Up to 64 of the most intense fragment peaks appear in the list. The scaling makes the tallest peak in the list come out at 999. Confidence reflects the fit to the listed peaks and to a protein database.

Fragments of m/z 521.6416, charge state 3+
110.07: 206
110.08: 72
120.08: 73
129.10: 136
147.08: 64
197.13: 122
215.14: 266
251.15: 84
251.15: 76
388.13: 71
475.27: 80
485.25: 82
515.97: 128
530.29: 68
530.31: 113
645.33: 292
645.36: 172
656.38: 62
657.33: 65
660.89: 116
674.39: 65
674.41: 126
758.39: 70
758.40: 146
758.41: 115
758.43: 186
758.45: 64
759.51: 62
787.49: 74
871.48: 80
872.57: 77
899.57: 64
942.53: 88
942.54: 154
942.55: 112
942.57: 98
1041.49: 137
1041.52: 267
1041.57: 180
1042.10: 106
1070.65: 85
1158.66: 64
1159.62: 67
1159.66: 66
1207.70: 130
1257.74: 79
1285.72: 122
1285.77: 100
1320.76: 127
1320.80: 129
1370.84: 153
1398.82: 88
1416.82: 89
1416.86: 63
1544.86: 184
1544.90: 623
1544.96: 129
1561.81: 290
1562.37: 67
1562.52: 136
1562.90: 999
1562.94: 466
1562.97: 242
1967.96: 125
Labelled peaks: y1+ +Q 147.08, y4+ +RNI 530.31, y5+ +D 645.33, y6+ +I 758.41, y8+ +AL 942.53, y9+ +K 1070.65, y10+ +H 1207.70, y11+ +I 1320.76, y11++ 660.89, b12+ 1416.82, b4-H2O+ 475.27, b6-H2O+ 674.39, b7-H2O+ 787.49, b11-H2O+ 1285.72, b12-H2O+ 1398.82, a2+ 215.14, precursor-NH3+++ 515.97, precursor+ 1562.90, imm. H 110.07
Leading candidate: EIIHKALIDRNIQ
Probability: 90%
Formula: C69H119N21O20
Error: +5.7 ppm
Explained intensity: 35%
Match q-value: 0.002
Order not fixed by the main ion series: E1-I2, A6-L7, R10-I12

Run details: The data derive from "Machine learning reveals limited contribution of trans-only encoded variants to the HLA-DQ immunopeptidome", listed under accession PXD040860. The sample was sourced from Homo sapiens. The peptides were measured without protease digestion. Data were collected on TripleTOF 5600.